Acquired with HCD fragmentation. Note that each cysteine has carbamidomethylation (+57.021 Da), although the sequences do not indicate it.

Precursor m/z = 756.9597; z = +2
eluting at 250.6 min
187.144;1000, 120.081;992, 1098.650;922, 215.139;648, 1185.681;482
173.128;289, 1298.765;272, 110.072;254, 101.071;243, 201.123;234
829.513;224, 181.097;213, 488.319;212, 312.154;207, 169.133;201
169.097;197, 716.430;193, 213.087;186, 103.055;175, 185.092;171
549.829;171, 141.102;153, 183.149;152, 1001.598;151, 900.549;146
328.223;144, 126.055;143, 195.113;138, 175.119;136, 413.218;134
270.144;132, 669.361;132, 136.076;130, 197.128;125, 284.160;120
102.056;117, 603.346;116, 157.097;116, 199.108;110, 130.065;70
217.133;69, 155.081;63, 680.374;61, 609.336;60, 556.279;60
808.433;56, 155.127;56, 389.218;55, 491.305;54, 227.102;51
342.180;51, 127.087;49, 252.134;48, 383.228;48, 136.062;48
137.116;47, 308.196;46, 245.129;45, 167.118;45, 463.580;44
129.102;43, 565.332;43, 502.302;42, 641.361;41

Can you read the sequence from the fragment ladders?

Neutral precursor mass: 1511.905 Da, from m/z 756.9597 at charge 2+.

The y ladder begins at 19.018 (water plus a proton) and is read from the C-terminus:
y1 175.119: +156.101 = R
y? 488.319: +313.200 = residues left unassigned
y? 603.346: +115.027 = D
y? 716.430: +113.084 = L/I
y? 829.513: +113.083 = L/I
y? 900.549: +71.036 = A
y? 1001.598: +101.049 = T
y? 1098.650: +97.052 = P
y? 1185.681: +87.031 = S
y? 1298.765: +113.084 = L/I
Going from the last y ion to the whole peptide (MH+): 214.15 = a gap, perhaps L/I + T

For the b series, read from the N-terminus and start from a proton (1.007):
b2 215.139: +214.132 = a gap, perhaps L/I + T
b3 328.223: +113.084 = L/I

Result: <214.132>LSPTALLD<313.200>R, incomplete where a mass is shown. Any L could be I.

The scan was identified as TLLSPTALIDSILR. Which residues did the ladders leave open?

TL weighs 214.132, for the gap of 214.132.
SIL weighs 313.200, for the gap of 313.200.
The whole peptide comes to 1511.892 Da, against 1511.905 measured.

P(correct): 99%
Labelled peaks: y(1) (175.119), y(4) (488.319), y(5) (603.346), y(6) (716.430), y(7) (829.513), y(8) (900.549), y(9) (1001.598), y(10) (1098.650), y(10) 2+ (549.829), y(11) (1185.681), y(12) (1298.765), b(2) (215.139), b(3) (328.223), b(2)-H2O (197.128), a(2) (187.144), int(SP-CO) (157.097), int(LS-CO) (173.128), int(PT-H2O) (181.097), int(SP) (185.092), int(PT) (199.108), int(LS) (201.123), int(PTA-H2O) (252.134), int(PTA) (270.144), int(PTAL) (383.228)